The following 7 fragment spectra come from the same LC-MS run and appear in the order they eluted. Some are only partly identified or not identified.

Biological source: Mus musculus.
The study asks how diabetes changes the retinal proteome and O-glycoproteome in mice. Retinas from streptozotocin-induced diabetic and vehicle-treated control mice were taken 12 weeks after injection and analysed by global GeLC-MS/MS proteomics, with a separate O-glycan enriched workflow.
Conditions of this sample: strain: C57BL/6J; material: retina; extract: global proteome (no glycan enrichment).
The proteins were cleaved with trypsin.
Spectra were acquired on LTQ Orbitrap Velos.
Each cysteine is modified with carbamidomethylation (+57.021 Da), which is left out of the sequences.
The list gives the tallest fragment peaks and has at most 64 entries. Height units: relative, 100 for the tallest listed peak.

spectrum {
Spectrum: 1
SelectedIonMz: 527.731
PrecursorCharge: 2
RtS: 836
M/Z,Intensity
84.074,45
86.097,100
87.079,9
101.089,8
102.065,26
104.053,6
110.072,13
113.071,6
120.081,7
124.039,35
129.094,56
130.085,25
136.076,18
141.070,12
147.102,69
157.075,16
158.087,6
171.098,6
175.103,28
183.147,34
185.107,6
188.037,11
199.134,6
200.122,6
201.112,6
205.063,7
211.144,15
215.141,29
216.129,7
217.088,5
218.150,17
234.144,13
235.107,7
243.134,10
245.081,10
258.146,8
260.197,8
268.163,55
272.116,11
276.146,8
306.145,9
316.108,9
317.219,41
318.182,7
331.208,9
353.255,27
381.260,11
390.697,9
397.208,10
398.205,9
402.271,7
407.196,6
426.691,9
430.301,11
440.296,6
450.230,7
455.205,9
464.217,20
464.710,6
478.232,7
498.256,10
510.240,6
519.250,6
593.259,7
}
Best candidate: GM(ox)GSLDAMEK
Match probability: 90%
Calculated monoisotopic mass: 1053.4471 Da
Share of listed intensity explained: 17%
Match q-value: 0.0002
From protein: Inosine-5'-monophosphate dehydrogenase 1 (Impdh1, P50096)
Position in protein: 413-422
Taxon: Mus musculus
Precursor neutral mass: 1053.447 Da
Identified fragments:
407.196 y3
478.232 y4
593.259 y5
205.063 b2
130.085 y1-NH3
258.146 y2-H2O
398.205 b5-CH4SO
86.097 immonium L/I
104.053 immonium M

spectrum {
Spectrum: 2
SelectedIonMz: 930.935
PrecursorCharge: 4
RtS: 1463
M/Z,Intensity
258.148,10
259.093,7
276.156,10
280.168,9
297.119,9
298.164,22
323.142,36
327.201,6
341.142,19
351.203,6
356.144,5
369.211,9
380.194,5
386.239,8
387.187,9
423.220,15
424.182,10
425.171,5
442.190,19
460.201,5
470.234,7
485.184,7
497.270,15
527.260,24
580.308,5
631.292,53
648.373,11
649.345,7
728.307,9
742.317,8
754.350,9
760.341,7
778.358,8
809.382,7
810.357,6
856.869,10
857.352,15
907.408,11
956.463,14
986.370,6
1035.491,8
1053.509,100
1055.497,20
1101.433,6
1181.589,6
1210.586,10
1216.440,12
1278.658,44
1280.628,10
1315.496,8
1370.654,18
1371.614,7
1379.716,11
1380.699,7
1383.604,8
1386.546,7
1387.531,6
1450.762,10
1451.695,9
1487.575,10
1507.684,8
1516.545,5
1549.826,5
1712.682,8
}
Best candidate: ETQTPVTAQPKEDEEEEDDVATPKPPVEPEEEK
Match probability: 90%
Calculated monoisotopic mass: 3719.7061 Da
Share of listed intensity explained: 52%
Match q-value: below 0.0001
From protein: Cytoplasmic dynein 1 intermediate chain 2 (Dync1i2, O88487)
Position in protein: 133-165
Taxon: Mus musculus
Precursor neutral mass: 3719.711 Da
Identified fragments:
276.156 y2
631.292 y5
760.341 y6
527.260 y9²⁺
1181.589 y10
1278.658 y11
1379.716 y12
1450.762 y13
1549.826 y14
1055.497 y28³⁺
460.201 b4
956.463 b9
1053.509 b10
258.148 y2-H2O
387.187 y3-H2O
742.317 y6-H2O
341.142 b3-H2O
442.190 b4-H2O
1035.491 b10-H2O
259.093 internal-EE
356.144 internal-EPE
497.270 internal-PVTAQ
648.373 internal-PKPPVE

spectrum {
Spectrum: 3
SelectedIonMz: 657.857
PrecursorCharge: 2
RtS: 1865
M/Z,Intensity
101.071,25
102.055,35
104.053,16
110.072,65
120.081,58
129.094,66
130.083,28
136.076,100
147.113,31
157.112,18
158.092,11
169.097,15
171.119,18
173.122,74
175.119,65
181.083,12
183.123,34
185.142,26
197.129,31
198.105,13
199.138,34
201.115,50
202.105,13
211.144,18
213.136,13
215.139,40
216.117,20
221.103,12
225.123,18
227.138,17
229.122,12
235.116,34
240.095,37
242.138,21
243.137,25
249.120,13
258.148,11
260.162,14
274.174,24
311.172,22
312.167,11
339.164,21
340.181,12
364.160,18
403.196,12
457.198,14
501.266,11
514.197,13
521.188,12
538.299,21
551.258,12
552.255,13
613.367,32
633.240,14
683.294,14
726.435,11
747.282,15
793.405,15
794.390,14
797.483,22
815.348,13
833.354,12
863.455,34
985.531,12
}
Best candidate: (pyro)-QQVLPLDSIYR
Match probability: 98%
Calculated monoisotopic mass: 1313.6980 Da
Share of listed intensity explained: 21%
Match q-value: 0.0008
From protein: Structural maintenance of chromosomes flexible hinge domain-containing protein 1 (Smchd1, Q6P5D8)
Position in protein: 1772-1782
Taxon: Mus musculus
Precursor neutral mass: 1313.699 Da
Identified fragments:
175.119 y1
538.299 y4
863.455 y7
240.095 b2
339.164 b3
158.092 y1-NH3
311.172 a3
101.071 immonium Q
136.076 immonium Y

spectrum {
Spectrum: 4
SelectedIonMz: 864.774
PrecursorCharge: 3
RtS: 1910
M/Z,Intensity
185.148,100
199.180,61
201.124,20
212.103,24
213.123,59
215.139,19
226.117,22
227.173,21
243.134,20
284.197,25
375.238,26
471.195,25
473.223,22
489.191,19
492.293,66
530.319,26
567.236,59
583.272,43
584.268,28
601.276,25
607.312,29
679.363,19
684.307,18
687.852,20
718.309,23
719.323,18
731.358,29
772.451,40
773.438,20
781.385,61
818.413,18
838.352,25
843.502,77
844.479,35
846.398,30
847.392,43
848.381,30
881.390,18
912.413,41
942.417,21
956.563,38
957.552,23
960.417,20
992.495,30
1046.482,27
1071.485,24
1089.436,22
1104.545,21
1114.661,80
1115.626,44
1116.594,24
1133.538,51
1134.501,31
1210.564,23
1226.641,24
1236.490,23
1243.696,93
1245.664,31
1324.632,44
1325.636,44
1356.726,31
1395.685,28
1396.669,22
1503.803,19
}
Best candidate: EDDKLTEEEFIEGTLANKEILR
Match probability: 90%
Calculated monoisotopic mass: 2591.2966 Da
Share of listed intensity explained: 21%
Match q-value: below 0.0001
From protein: Recoverin (Rcvrn, P34057)
Position in protein: 163-184
Taxon: Mus musculus
Precursor neutral mass: 2591.300 Da
Identified fragments:
530.319 y4
843.502 y7
1114.661 y10
1243.696 y11
601.276 b5
960.417 b8
583.272 b5-H2O
584.268 b5-NH3
684.307 b6-H2O
942.417 b8-H2O
473.223 internal-LTEE

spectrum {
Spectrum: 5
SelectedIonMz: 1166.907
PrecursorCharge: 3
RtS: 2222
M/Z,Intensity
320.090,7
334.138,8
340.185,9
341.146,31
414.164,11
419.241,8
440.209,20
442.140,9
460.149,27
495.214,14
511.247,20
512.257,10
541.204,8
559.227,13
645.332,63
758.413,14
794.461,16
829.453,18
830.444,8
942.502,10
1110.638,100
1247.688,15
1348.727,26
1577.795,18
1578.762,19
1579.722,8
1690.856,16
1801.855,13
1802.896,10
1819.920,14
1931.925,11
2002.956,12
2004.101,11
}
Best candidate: DGM(ox)GTVFDAFPDQVAIQLNDTHPALAIPELMR
Match probability: 90%
Calculated monoisotopic mass: 3497.6959 Da
Share of listed intensity explained: 62%
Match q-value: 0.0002
From protein: Glycogen phosphorylase, liver form (Pygl, Q9ET01)
Position in protein: 321-352
Taxon: Mus musculus
Precursor neutral mass: 3497.699 Da
Identified fragments:
419.241 y3
645.332 y5
758.413 y6
829.453 y7
1110.638 y10
1247.688 y11
1348.727 y12
1577.795 y14
1690.856 y15
320.090 b3
460.149 b5-H2O
334.138 internal-FDA
340.185 internal-IPE
440.209 internal-PDQV
511.247 internal-PDQVA

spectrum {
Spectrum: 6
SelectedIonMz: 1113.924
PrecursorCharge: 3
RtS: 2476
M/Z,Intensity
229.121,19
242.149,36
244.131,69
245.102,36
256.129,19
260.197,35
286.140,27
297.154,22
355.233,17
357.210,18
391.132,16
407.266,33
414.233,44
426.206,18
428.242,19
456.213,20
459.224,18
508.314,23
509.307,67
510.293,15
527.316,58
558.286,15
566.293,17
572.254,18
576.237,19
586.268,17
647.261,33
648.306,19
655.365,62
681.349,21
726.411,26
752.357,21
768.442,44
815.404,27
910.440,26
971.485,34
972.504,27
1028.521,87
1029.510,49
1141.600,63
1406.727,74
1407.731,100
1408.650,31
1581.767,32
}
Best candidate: VADKIQLINNMLDKVNEM(ox)IIGGGMAFTFLK
Match probability: 45%
Runners-up: VADKIQLINNM(ox)LDKVNEMIIGGGMAFTFLK 45%
From protein: Phosphoglycerate kinase 1 (Pgk1, P09411)
Position in protein: 217-246
Taxon: Mus musculus
Precursor neutral mass: 3338.750 Da
Identified fragments, assuming the first:
260.197 y2
407.266 y3
508.314 y4
726.411 y6
971.485 y9
1028.521 y10
1141.600 y11
286.140 b3
414.233 b4
527.316 b5
655.365 b6
509.307 b5-H2O
510.293 b5-NH3
1407.731 b26-H2O²⁺
242.149 internal-IQ
355.233 internal-IQL
357.210 internal-DKI

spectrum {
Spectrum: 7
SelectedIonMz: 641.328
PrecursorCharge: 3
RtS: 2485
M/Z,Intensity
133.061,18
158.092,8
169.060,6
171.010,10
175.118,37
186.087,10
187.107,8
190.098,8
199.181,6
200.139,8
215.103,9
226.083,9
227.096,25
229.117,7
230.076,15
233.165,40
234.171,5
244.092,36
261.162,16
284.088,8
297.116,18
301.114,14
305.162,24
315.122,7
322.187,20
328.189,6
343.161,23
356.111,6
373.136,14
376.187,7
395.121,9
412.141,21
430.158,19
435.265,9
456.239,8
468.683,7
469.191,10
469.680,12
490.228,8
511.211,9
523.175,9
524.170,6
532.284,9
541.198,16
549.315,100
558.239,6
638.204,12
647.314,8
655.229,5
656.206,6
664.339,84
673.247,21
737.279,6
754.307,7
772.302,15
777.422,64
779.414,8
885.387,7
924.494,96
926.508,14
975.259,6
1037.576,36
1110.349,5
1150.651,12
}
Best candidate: DQEGQDVLLFIDNIFR
Match probability: 99%
Calculated monoisotopic mass: 1920.9581 Da
Share of listed intensity explained: 72%
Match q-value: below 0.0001
From protein: ATP synthase F(1) complex catalytic subunit beta, mitochondrial (Atp5f1b, P56480)
Position in protein: 295-310
Taxon: Mus musculus
Precursor neutral mass: 1920.962 Da
Identified fragments:
175.118 y1
322.187 y2
435.265 y3
549.315 y4
664.339 y5
777.422 y6
924.494 y7
1037.576 y8
1150.651 y9
244.092 b2
373.136 b3
430.158 b4
673.247 b6
772.302 b7
885.387 b8
158.092 y1-NH3
305.162 y2-NH3
532.284 y4-NH3
647.314 y5-NH3
226.083 b2-H2O
356.111 b3-NH3
412.141 b4-H2O
541.198 b5-NH3
655.229 b6-H2O
656.206 b6-NH3
754.307 b7-H2O
186.087 internal-GQ
187.107 internal-DV-CO
215.103 internal-DV
229.117 internal-ID
230.076 internal-DN
301.114 internal-GQD
328.189 internal-DVL
343.161 internal-QDV
376.187 internal-FID
490.228 internal-FIDN